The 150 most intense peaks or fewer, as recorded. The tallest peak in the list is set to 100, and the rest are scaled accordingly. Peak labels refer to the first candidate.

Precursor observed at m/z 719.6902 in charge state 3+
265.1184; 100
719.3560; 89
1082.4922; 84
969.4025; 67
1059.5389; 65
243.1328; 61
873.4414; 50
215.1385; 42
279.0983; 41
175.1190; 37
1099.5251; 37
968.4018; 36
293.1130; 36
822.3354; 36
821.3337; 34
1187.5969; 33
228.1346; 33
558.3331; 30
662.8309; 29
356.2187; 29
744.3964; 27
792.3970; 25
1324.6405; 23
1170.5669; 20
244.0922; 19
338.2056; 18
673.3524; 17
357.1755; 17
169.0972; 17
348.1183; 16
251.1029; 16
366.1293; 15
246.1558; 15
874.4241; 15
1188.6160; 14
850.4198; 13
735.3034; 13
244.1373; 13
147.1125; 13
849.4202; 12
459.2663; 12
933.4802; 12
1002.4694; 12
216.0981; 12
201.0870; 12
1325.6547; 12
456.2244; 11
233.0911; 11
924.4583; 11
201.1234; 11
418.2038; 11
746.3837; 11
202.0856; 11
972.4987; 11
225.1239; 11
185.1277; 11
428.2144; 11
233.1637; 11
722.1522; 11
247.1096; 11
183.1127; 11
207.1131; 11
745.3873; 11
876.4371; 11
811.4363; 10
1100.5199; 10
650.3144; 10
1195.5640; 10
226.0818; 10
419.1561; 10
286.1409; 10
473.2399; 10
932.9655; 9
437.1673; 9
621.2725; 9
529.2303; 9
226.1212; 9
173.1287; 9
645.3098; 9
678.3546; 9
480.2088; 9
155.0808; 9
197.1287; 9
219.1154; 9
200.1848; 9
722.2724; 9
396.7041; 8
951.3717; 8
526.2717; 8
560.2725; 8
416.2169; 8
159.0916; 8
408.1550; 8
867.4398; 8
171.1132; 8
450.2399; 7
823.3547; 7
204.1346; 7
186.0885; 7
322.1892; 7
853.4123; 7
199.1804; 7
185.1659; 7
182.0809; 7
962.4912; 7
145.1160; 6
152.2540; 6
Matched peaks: 175.12 y1 | 459.27 y4 | 558.33 y5 | 673.35 y6 | 744.40 y7 | 873.44 y8 | 972.50 y9 | 1059.54 y10 | 1187.60 y11 | 1324.64 y12 | 662.83 y12++ | 811.44 y15++ | 932.97 y17++ | 293.11 b2 | 428.21 y8-H2O++ | 1170.57 y11-NH3 | 746.38 y14-NH3++ | 867.44 y16-NH3++ | 924.46 y17-NH3++ | 265.12 a2 | 286.14 ADV internal | 357.18 NEL internal | 1325.65 y12 M+1
Best match: YENELALHQSVEADVNGLR
Confidence in the match: 0.99
Elemental formula: C92H145N27O33; Theoretical neutral mass: 2156.0498 Da; Explained intensity: 30%; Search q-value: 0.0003; Precursor neutral mass: 2156.049 Da

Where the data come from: Species: Homo sapiens. The study tests a T2A self-cleaving peptide (Split) and a non-cleaving mutant (Link) so that the protein of interest serves in both the experimental and control TurboID proximity labeling setups with matched expression. It applies this design to identify interactors of the glucocorticoid receptor and the SARS-CoV-2 nucleocapsid and NSP7 proteins in doxycycline-inducible human cells. Recorded for this sample: material: cells; extract: streptavidin pull-down of biotinylated proteins. Protease: trypsin. Acquired on Q Exactive HF. Fragment peaks have been charge-reduced to 1+ wherever their charge could be determined.